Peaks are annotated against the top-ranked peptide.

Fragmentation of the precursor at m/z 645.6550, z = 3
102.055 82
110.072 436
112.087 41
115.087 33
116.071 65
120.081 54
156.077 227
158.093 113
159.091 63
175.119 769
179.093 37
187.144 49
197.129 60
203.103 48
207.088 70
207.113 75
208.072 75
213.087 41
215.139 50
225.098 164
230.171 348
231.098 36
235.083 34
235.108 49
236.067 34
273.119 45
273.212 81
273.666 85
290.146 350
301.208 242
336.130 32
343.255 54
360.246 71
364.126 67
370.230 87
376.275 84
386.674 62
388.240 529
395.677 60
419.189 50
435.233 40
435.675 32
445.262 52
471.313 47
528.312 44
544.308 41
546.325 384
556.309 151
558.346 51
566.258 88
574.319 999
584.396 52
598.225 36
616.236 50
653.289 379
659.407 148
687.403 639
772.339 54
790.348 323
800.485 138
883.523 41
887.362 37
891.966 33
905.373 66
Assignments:
- imm E, 102.055
- imm H, 110.072
- imm R-NH3, 112.087
- imm F, 120.081
- y1-NH3, 158.093
- imm W, 159.091
- y1, 175.119
- internal LT-CO, 187.144
- internal LT-H2O, 197.129
- internal TE-CO, 203.103
- internal HS-H2O, 207.088
- internal SF-CO, 207.113
- internal TE-H2O, 213.087
- internal LT, 215.139
- internal HS, 225.098
- cleaved tag, 230.171
- internal TE, 231.098
- internal SF, 235.108
- y2-NH3, 273.119
- a1, 273.212
- y2, 290.146
- b1, 301.208
- a2, 360.246
- b2-H2O, 370.230
- y6-H2O²⁺, 386.674
- b2, 388.240
- y6²⁺, 395.677
- y3, 419.189
- a3, 546.325
- b3-H2O, 556.309
- y4, 566.258
- b3, 574.319
- y5, 653.289
- a4, 659.407
- b4, 687.403
- y6-H2O, 772.339
- y6, 790.348
- b5, 800.485
- b6-H2O, 883.523
- y7-H2O, 887.362
- y7, 905.373
Peptide call: (tmt)-ASWILTEDHSFEDR, very strong
Modified residues: a TMT 6/10/11-plex tag on the N-terminus
Molecular formula: C83[13C]4H128N21[15N]O28
Error: +3.0 ppm
Share of listed intensity explained: 85%
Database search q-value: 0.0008
Protein: Ryanodine receptor 1 (Ryr1, E9PZQ0)
Taxon: Mus musculus
Order not shown by the fragments: T6-E7

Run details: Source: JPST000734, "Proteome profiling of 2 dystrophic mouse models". Species sampled: Mus musculus. Recorded for this sample: strain: C57BL/6 background; material: tibialis anterior muscle; health: mixed: healthy and Duchenne muscular dystrophy models; time: 80 weeks of age; multiplexed genotypes: wild type, mdx, mdx52 (3 mice each); fraction: IEF fraction 30. enzyme=trypsin. The instrument in this experiment was Q Exactive; ions were fragmented by HCD.